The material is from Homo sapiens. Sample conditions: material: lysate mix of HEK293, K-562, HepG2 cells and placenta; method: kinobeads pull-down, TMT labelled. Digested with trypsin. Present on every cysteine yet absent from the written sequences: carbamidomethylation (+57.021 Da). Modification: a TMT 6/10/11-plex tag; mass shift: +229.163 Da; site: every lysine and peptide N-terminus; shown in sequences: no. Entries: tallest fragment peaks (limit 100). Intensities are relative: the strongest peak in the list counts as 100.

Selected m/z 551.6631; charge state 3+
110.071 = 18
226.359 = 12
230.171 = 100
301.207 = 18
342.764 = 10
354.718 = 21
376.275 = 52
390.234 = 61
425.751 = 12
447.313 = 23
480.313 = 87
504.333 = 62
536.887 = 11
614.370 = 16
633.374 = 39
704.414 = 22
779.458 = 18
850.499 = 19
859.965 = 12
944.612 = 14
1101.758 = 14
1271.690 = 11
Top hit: LHVEAAVAEGAK
Confidence: 0.99
Mods: only the fixed ones
Chemical formula: C68[13C]8H127N17[15N]2O21
Error: +0.7 ppm
Explained intensity: 82%
Bond coverage: 9 of 11
Taxon: Homo sapiens
Observed mass: 1651.967 Da
Order not fixed by the main ion series: L1-H2, V3-E4
Peak annotations: cleaved tag (230.171); b2 (480.313); y3 (504.333); b5 2+ (390.234); y1 (376.275); y4 (633.374); y2 (447.313); y5 (704.414); b4 2+ (354.718); b6 (850.499); b5 (779.458); immonium H (110.071); b6 2+ (425.751)